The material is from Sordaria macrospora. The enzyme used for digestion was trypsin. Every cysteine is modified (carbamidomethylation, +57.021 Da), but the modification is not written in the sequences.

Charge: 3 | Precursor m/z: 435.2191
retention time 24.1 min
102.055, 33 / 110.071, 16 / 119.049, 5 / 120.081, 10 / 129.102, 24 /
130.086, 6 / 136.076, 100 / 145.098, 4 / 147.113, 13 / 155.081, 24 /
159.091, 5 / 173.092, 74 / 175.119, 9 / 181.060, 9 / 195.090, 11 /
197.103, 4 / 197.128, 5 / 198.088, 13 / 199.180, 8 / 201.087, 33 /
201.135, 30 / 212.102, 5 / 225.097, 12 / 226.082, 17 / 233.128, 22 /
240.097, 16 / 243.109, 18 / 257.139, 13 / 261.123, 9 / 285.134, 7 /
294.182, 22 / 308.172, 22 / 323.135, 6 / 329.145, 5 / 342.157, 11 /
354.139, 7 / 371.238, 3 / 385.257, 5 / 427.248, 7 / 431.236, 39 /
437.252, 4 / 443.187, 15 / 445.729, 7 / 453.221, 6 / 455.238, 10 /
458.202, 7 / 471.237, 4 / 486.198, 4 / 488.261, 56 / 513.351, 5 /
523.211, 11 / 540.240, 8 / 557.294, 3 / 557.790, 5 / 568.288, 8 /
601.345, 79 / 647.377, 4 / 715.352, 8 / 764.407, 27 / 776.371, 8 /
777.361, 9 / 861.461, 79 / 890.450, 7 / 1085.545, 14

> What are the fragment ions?
102.055 = Imm-E, 110.071 = Imm-H, 120.081 = Imm-F, 129.102 = y1-H2O, 130.086 = y1-NH3, 136.076 = Imm-Y, 147.113 = y1, 173.092 = a2, 201.087 = b2, 212.102 = int(NP), 233.128 = int(PY-CO), 243.109 = int(QN), 257.139 = int(HF-CO), 261.123 = int(PY), 285.134 = int(HF), 294.182 = y2, 308.172 = int(LGH), 329.145 = b3, 342.157 = int(GHF), 431.236 = y3, 443.187 = b4, 455.238 = int(LGHF), 471.237 = y4-NH3, 488.261 = y4, 523.211 = b5-NH3, 540.240 = b5, 568.288 = int(PYLGH), 601.345 = y5, 715.352 = int(PYLGHF), 764.407 = y6, 861.461 = y7

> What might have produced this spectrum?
{"AEQNPYLGHFK": "secure"}

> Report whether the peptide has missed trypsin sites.
None present.

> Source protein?
Exocyst complex component SEC15 (SMACR_08083, A0A8S8ZQI0), residues 239 to 249.

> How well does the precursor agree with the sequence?
Computed m/z 435.2192, giving -0.2 ppm error.